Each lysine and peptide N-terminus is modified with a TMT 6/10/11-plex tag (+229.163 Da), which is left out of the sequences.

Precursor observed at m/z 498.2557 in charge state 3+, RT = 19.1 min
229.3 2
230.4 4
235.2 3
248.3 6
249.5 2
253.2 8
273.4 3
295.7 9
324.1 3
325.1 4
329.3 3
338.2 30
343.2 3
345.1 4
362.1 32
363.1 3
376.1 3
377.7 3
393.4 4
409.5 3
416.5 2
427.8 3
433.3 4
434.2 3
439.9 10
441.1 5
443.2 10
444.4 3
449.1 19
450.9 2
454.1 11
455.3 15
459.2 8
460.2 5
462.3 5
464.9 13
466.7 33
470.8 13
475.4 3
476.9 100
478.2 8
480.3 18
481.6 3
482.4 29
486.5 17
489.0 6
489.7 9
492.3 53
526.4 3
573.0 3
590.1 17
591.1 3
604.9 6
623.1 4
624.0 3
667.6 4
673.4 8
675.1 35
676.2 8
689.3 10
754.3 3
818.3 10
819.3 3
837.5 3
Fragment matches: y5 (675.1) | y5++ (338.2) | b2 (443.2) | b3 (590.1) | b4 (689.3) | b5 (818.3) | b9++ (673.4) | b3++ or y7-H2O+++ (295.7) | b6-H2O++ or b9+++ (449.1) | parent-H2O+++ (492.3) | b3 iso1 (591.1) | y5 iso1 (676.2) | b5 iso1 (819.3)
Proposed peptides:
1) NVM(+15.99)VEPHRHE, very high
Modified residues: oxidation on M3
Formula: C60[13C]4H102N19[15N]O19S
Monoisotopic mass: 1491.7455 Da
Intensity explained: 32%
Source protein: rRNA 2'-O-methyltransferase fibrillarin (FBL, P22087)
Location: 85-94
Protein's organism: Homo sapiens
Observed mass: 1491.745 Da
Termini: one end was not made by the enzyme
Residues the ladder does not order: N1-V2, P6-H9

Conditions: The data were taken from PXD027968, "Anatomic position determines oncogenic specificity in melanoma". The sample material stems from Homo sapiens. Experimental condition: strain: WM3918; material: melanoma cells; genotype: CRKL overexpression; extract: anti-V5 immunoprecipitation; multiplexed groups: V5-tagged CRKL bait (6 replicates) and untagged CRKL control (5 replicates). Proteolytic enzyme: trypsin. Recorded with CID fragmentation (instrument: Orbitrap Fusion Lumos). MS2 resolution: low (0.5 m/z tolerance).